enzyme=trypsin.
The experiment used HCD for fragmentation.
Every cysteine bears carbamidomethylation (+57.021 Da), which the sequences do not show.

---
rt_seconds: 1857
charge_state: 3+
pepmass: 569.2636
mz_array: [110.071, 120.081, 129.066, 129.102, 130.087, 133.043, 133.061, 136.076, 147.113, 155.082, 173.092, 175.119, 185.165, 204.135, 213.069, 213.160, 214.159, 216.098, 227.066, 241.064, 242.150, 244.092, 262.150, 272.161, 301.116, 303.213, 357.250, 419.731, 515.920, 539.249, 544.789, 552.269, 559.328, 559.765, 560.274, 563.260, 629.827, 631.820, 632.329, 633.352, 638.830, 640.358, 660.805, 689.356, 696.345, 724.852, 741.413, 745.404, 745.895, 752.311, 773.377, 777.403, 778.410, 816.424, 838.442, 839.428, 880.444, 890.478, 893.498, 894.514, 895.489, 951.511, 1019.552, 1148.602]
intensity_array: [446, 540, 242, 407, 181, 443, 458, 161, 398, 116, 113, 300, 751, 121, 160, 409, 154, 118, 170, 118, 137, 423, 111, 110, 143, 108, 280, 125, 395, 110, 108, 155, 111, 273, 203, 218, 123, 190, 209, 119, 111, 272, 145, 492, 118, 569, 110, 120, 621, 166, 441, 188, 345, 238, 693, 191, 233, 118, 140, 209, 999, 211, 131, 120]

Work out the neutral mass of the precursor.
1704.769 Da. Working: subtract the proton mass 1.00728 from the m/z, then multiply by 3.

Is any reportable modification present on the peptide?
No, there is none to report.

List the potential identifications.
CPGESSHICDFIRK
Probability: 99%

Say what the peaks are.
y12++ 724.852
imm. F 120.081
imm. H 110.071
a1 133.043
y13++ 773.377
y1-H2O 129.102
y1 147.113
y13+++ 515.920
prec-H2O+++ 563.260
y7 951.511
y10++ 631.820
y1-NH3 130.087
y11++ 696.345
y8++ 544.789
y2 303.213
Probable second peptide in the scan: DQGPTAPDPLK, 2+, precursor 569.79. Ions: b2 244.092, b3 301.116, y3 357.250, y7 741.413, y9 895.489